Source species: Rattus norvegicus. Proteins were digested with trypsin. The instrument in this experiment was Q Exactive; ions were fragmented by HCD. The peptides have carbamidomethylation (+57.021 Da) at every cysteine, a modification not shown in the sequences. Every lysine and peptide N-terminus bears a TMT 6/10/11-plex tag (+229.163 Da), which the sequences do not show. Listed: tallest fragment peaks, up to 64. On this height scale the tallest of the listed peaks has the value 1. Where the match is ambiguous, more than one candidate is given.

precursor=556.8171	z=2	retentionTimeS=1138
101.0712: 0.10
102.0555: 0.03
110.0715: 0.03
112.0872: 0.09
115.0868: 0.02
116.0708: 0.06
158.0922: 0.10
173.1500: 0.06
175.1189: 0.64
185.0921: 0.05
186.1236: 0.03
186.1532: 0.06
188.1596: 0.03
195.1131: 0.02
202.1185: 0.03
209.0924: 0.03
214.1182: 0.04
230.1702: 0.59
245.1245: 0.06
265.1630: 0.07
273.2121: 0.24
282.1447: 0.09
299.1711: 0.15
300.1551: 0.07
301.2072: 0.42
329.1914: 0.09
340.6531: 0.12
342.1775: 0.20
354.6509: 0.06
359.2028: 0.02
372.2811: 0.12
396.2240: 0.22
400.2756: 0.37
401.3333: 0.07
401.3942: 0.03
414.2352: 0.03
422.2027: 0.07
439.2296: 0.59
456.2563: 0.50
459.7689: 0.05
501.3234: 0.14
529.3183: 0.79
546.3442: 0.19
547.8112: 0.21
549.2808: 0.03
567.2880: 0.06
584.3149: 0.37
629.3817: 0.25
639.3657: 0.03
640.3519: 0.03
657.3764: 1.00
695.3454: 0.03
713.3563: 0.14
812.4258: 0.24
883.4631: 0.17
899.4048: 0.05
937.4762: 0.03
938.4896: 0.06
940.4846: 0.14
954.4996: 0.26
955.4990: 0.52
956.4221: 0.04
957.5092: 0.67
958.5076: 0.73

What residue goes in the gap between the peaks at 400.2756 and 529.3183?
Observed 129.0427, residue mass 129.0426, matched to glutamate (E).

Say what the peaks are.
{"imm Q": 101.0712, "imm E": 102.0555, "imm R-NH3": 112.0872, "y1-NH3": 158.0922, "y1": 175.1189, "internal-PS": 185.0921, "internal-PP": 195.1131, "whole tag": 230.1702, "y2-NH3": 245.1245, "a1": 273.2121, "internal-PPS": 282.1447, "b1": 301.2072, "y3-NH3": 342.1775, "y3": 359.2028, "a2": 372.2811, "b2": 400.2756, "y4-NH3": 439.2296, "y4": 456.2563, "a3": 501.3234, "b3": 529.3183, "precursor-H2O 2+": 547.8112, "y5-NH3": 567.2880, "y5": 584.3149, "a4": 629.3817, "b4-H2O": 639.3657, "b4-NH3": 640.3519, "b4": 657.3764, "y6-H2O": 695.3454, "y6": 713.3563, "y7": 812.4258}

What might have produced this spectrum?
  AVEQPPSR [99%]